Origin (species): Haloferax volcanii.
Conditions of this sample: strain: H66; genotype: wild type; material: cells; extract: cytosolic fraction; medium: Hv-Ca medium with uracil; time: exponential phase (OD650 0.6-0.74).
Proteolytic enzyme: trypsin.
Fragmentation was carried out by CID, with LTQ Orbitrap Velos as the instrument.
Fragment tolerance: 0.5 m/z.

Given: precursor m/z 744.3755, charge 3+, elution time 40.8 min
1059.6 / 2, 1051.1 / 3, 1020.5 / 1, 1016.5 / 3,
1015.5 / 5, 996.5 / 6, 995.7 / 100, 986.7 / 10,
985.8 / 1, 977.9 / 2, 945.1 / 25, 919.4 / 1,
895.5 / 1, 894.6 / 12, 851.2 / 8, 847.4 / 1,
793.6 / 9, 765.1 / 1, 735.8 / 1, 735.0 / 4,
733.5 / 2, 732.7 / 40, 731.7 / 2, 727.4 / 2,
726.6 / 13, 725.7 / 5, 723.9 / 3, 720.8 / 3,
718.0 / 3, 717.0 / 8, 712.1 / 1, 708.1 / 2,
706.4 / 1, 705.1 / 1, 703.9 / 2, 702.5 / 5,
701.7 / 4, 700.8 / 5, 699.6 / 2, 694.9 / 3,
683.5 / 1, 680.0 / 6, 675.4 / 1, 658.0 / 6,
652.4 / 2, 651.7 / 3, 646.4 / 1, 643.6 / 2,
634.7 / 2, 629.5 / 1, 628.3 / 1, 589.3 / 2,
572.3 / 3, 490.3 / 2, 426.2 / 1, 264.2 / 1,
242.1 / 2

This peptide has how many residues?
Peptide length = 21 residues.

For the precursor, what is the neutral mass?
Result 2230.105 Da; calc: (m/z − 1.00728) × 3.

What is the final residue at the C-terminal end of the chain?
Arginine, symbol R.

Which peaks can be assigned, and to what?
y9 1015.5 | y12++ +TNK 680.0 | y15++ +GGI 793.6 | y16++ +D 851.2 | y17++ +S 894.6 | y18++ +T 945.1 | y19++ +T 995.7 | b2 +LQ 242.1 | y19-H2O++ 986.7 | y9 isotope 1016.5

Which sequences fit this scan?
LQTTSDGGITNKPAEEVLSDR [99%]